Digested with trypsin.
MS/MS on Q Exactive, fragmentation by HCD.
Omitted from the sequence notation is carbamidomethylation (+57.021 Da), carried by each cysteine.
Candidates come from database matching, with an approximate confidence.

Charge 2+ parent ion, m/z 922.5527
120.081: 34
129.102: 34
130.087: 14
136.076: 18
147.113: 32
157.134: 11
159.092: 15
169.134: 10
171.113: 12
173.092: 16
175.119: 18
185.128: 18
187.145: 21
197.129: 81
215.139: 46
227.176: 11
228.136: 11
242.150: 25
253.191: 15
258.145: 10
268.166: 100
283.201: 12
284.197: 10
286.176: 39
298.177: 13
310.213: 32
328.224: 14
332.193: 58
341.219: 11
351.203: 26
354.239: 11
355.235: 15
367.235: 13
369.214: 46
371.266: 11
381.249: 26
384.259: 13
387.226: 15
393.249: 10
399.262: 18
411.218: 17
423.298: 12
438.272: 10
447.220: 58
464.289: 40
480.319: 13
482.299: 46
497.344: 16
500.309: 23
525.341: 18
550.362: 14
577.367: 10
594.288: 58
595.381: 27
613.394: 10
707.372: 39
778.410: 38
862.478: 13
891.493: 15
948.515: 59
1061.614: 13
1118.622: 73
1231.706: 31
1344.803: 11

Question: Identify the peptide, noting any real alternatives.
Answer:
- LTALTLLGLGLALFDGQK | 99%

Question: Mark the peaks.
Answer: 147.113 -> y1, 332.193 -> y3, 447.220 -> y4, 594.288 -> y5, 707.372 -> y6, 778.410 -> y7, 891.493 -> y8, 948.515 -> y9, 1118.622 -> y11, 1231.706 -> y12, 215.139 -> b2, 286.176 -> b3, 399.262 -> b4, 500.309 -> b5, 613.394 -> b6, 129.102 -> y1-H2O, 130.087 -> y1-NH3, 258.145 -> y2-NH3, 197.129 -> b2-H2O, 268.166 -> b3-H2O, 381.249 -> b4-H2O, 482.299 -> b5-H2O, 595.381 -> b6-H2O, 187.145 -> a2, 371.266 -> a4, 157.134 -> int(AL-CO), 171.113 -> int(LG), 173.092 -> int(TA), 185.128 -> int(AL), 227.176 -> int(LL), 228.136 -> int(GLG), 242.150 -> int(GLA), 284.197 -> int(LLG), 310.213 -> int(LTL-H2O), 328.224 -> int(LTL), 341.219 -> int(LGLG), 355.235 -> int(LGLA), 387.226 -> int(TALT), 120.081 -> imm F

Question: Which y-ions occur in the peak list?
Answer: y1, y3, y4, y5, y6, y7, y8, y9, y11 and y12.

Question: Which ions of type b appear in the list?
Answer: b2, b3, b4, b5 and b6.

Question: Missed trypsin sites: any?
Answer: None present.

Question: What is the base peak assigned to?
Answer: At m/z 268.166 the ion is b3-H2O, which denotes the first 3 residues (LTA), charge 1+ after loss of water.